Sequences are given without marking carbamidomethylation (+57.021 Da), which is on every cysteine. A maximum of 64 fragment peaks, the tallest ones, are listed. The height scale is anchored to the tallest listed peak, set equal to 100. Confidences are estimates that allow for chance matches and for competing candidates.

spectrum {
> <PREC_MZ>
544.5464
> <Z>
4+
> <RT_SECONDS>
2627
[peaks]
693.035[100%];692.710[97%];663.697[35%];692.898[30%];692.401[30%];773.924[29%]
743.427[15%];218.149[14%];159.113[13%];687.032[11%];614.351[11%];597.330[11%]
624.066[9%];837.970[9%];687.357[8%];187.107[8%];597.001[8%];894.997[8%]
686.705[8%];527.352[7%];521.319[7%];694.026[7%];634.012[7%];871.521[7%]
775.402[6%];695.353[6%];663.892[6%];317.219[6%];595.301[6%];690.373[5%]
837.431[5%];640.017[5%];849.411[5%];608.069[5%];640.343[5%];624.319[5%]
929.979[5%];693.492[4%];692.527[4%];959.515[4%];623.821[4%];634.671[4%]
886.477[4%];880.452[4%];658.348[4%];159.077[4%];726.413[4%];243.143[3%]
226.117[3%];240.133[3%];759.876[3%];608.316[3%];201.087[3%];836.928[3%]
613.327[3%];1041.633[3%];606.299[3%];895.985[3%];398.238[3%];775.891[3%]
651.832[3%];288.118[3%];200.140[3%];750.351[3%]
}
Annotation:
218.149: y2
317.219: y3
159.113: y3^2
527.352: y5
743.427: y7
871.521: y8
1041.633: y10
521.319: y10^2
614.351: y12^2
663.892: y13^2
692.401: y14^2
773.924: y15^2
837.970: y16^2
894.997: y17^2
597.001: y17^3
959.515: y18^2
640.017: y18^3
663.697: y19^3
692.710: y20^3
187.107: b2
849.411: b8
929.979: b18^2
200.140: y2-18
726.413: y7-17
886.477: y17-17^2
240.133: b3-18
159.077: int(SA)
201.087: int(AE)
288.118: int(SAE)
692.898: y14^2 M+1
Best candidate: VSAENKYGVGEGLKSEPIVAK
Confidence in the match: 99%
Close rivals: none
PTMs: none | Precursor error: -0.8 ppm | Protein match: Titin (Ttn, A2ASS6) | Organism: Mus musculus | Neutral mass: 2174.156 Da

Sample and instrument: The biological material was derived from Mus musculus. Recorded for this sample: material: tibialis anterior muscle (pooled); extract: diGly (K-ε-GG) ubiquitin remnant peptide enrichment. Protease for the digest: trypsin. Precursors were fragmented using HCD; instrument: Orbitrap Fusion Lumos.